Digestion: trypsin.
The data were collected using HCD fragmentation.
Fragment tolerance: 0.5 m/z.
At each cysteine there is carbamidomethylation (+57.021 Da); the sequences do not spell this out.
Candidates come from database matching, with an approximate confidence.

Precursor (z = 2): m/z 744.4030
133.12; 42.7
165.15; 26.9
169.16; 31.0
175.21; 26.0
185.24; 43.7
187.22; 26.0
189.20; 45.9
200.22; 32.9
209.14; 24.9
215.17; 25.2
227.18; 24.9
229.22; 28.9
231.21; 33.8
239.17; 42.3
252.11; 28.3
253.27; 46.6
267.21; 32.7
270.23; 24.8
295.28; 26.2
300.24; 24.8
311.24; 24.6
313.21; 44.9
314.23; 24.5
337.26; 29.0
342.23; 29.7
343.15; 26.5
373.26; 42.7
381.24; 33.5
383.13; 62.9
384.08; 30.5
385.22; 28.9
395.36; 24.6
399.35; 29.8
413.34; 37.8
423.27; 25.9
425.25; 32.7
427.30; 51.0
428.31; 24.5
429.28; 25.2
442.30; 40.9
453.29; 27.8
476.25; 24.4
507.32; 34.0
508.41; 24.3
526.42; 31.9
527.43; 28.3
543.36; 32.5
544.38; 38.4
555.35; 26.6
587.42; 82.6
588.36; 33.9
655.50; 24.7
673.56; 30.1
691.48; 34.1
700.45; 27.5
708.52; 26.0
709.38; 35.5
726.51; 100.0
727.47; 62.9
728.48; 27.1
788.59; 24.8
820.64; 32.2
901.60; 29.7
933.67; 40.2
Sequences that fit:
  LALEVFDLPATEGL (prob. 0.99)
Modified residues: none; Elemental formula: C69H110N14O22; Share of listed intensity explained: 23%; Neutral mass: 1486.791 Da; Order taken from the database: L1-A2, L3-E4, P9-E12, G13-L14
Labelled peaks: y2 189.20; y6 587.42; y7 700.45; b2 185.24; b4 427.30; b5 526.42; b6 673.56; b7 788.59; b8 901.60; y3-H2O 300.24; b6-H2O 655.50; a3 270.23; a4 399.35; y6 M+1 588.36